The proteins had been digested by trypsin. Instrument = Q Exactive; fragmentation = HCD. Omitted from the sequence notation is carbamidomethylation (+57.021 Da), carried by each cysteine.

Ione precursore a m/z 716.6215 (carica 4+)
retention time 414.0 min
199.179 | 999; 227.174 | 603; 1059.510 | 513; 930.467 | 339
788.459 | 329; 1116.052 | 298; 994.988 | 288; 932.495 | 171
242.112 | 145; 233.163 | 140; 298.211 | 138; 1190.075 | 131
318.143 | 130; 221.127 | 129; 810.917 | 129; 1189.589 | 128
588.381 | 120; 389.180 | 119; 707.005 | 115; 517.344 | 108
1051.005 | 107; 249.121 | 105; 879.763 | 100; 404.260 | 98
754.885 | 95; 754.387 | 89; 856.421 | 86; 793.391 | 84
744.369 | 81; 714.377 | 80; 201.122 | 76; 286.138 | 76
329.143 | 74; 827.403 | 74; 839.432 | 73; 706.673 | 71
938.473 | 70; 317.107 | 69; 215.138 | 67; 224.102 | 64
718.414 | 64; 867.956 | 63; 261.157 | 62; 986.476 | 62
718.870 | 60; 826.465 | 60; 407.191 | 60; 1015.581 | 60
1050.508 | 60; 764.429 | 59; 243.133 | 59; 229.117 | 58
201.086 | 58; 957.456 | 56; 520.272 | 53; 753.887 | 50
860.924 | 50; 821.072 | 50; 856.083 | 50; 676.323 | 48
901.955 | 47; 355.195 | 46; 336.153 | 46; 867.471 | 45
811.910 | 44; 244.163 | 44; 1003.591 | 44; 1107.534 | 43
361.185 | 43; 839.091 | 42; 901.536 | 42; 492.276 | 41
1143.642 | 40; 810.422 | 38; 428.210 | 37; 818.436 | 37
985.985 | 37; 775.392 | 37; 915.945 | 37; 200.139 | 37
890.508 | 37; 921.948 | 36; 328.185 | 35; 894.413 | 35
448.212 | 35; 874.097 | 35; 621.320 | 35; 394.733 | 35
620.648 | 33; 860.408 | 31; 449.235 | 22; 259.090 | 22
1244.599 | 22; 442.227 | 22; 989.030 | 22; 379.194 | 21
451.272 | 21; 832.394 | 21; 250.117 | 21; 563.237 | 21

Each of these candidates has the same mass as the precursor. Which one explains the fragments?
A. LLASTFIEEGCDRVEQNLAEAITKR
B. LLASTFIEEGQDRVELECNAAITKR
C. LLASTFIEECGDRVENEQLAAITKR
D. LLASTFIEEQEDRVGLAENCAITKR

Chosen: A (LLASTFIEEGCDRVEQNLAEAITKR). Matches among the b and y ions: 24 for A, 17 for B, 19 for C and 16 for D.

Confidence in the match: 0.99
Marked peaks: 404.26 y3+; 517.34 y4+; 588.38 y5+; 788.46 y7+; 394.73 y7++; 901.54 y8+; 451.27 y8++; 1015.58 y9+; 1143.64 y10+; 764.43 y13++; 901.96 y15++; 930.47 y16++; 620.65 y16+++; 994.99 y17++; 1059.51 y18++; 706.67 y18+++; 1116.05 y19++; 744.37 y19+++; 1189.59 y20++; 793.39 y20+++; 856.08 y22+++; 879.76 y23+++; 227.17 b2+; 298.21 b3+; 921.95 y16-NH3++; 985.99 y17-H2O++; 986.48 y17-NH3++; 1050.51 y18-H2O++; 1051.01 y18-NH3++; 1107.53 y19-NH3++; 199.18 a2+; 201.09 internal-AE; 201.12 internal-VE-CO; 215.14 internal-IT; 221.13 internal-TF-CO; 229.12 internal-VE; 233.16 internal-FI-CO; 243.13 internal-IE; 249.12 internal-TF; 259.09 internal-EE; 261.16 internal-FI; 318.14 internal-STF-H2O; 336.15 internal-STF; 407.19 internal-ASTF; 428.21 internal-NLAE; 449.24 internal-STFI; 707.01 y18+++ iso1; 856.42 y22+++ iso1